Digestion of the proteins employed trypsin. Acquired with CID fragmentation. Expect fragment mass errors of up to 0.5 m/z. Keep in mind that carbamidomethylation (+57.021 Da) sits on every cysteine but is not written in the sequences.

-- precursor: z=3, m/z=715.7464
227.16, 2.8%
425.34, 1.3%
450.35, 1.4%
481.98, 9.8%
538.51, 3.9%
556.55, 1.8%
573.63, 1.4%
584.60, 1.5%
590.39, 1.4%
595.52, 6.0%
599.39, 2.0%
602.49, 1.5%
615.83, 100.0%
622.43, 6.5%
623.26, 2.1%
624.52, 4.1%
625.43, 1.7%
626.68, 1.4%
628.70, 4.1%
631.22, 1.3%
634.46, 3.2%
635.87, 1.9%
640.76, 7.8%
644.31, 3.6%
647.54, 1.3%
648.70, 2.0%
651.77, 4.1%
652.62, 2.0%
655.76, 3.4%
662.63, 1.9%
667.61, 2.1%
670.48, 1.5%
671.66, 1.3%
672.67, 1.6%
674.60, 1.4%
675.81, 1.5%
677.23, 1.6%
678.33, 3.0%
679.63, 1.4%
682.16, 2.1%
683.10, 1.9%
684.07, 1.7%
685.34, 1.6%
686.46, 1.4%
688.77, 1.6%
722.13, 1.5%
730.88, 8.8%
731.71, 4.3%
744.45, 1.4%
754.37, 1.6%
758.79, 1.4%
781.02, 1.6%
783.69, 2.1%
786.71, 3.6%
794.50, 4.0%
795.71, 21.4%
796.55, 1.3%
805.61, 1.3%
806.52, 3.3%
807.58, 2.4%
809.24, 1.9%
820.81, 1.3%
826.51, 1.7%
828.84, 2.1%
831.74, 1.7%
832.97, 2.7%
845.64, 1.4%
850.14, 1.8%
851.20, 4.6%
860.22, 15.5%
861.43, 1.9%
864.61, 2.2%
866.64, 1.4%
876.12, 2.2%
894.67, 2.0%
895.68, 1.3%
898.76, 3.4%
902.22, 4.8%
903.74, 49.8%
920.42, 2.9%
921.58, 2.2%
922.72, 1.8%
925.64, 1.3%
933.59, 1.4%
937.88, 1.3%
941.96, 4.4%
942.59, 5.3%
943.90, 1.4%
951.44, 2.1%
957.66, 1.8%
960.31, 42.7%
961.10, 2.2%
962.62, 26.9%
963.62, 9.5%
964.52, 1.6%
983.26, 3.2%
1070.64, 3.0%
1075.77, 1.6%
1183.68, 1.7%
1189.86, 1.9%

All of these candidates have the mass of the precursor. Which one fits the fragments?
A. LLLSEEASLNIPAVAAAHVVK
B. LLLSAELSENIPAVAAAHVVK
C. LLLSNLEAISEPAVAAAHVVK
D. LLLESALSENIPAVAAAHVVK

A, i.e. LLLSEEASLNIPAVAAAHVVK.

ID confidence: 0.99
Annotated peaks: 624.52 -> y6 | 794.50 -> y8 | 962.62 -> y10 | 481.98 -> y10++ | 595.52 -> y12++ | 730.88 -> y15++ | 795.71 -> y16++ | 860.22 -> y17++ | 903.74 -> y18++ | 960.31 -> y19++ | 227.16 -> b2 | 1070.64 -> b10 | 625.43 -> y6 13C | 963.62 -> y10 13C